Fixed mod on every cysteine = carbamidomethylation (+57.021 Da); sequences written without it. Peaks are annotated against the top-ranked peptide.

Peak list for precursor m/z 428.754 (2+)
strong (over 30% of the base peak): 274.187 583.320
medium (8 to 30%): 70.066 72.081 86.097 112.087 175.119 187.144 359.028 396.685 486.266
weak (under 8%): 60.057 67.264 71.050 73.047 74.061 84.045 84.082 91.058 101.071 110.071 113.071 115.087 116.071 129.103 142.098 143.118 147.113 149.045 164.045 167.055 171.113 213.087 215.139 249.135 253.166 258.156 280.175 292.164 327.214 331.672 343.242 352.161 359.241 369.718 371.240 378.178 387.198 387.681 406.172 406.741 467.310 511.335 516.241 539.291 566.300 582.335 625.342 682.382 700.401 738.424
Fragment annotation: 70.07 Imm-P, 72.08 Imm-V, 74.06 a1+, 86.10 Imm-L/I, 112.09 Imm-R-NH3, 175.12 y1+, 187.14 a2+, 213.09 int. PD, 215.14 b2+, 274.19 y2+, 292.16 b5++, 343.24 a3+, 369.72 y6-NH3++, 371.24 b3+, 486.27 y4+, 583.32 b5+, 625.34 y5-NH3+, 682.38 b6+, 738.42 y6-NH3+
Ranking: {"TIRPDVR": 0.80}
Observed mass: 855.493 Da

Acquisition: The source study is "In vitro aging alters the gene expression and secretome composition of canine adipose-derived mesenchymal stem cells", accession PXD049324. The analysed material came from Canis lupus familiaris. enzyme=trypsin. MS used: Q Exactive Plus.